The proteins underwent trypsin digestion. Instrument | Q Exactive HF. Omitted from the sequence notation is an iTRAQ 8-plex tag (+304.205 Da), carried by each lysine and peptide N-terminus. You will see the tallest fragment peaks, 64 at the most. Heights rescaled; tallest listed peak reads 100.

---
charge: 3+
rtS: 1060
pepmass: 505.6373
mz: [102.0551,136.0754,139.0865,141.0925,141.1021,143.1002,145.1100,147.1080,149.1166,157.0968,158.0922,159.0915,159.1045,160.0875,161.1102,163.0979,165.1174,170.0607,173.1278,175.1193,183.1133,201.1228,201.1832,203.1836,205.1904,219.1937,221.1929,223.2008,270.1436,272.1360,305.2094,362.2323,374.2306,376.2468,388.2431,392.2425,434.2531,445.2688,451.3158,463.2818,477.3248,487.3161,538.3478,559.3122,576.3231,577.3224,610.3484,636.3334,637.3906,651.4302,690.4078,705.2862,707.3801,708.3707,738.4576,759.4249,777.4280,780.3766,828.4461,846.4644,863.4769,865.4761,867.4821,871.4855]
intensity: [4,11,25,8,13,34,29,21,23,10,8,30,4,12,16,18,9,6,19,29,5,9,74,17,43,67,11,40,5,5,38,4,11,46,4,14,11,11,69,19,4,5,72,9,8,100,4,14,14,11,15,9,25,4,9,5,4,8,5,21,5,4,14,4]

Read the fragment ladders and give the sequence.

The precursor at m/z 505.6373 with charge 3+ has a neutral mass of 1513.890 Da.

The y series goes from the C-terminus, and its starting value is water plus a proton (19.018):
y1 451.3158: +432.2980 = K(+304.21)
y2 538.3478: +87.0320 = S
y3 651.4302: +113.0824 = L/I
y4 738.4576: +87.0274 = S
Between the last y ion and the whole peptide (MH+): 776.44 = residues not identified by this step

The b series is read from the N-terminus and starts from a proton (1.007):
b1 376.2468: +375.2395 = A with the terminal +304.21
b2 463.2818: +87.0350 = S
b3 577.3224: +114.0406 = N
b4 690.4078: +113.0854 = L/I
b5 777.4280: +87.0202 = S

Matched to ASNLSSLSK, 1513.893 Da calc. The mass differences alone cannot distinguish L from I.

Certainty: 99%
Identified fragments: whole tag at 305.2094, b1 at 376.2468, b2-H2O at 445.2688, y1 at 451.3158, b2 at 463.2818, y2 at 538.3478, b3-H2O at 559.3122, b3 at 577.3224, y3 at 651.4302, b4 at 690.4078, y4 at 738.4576, b5-H2O at 759.4249, b5 at 777.4280, b6-H2O at 846.4644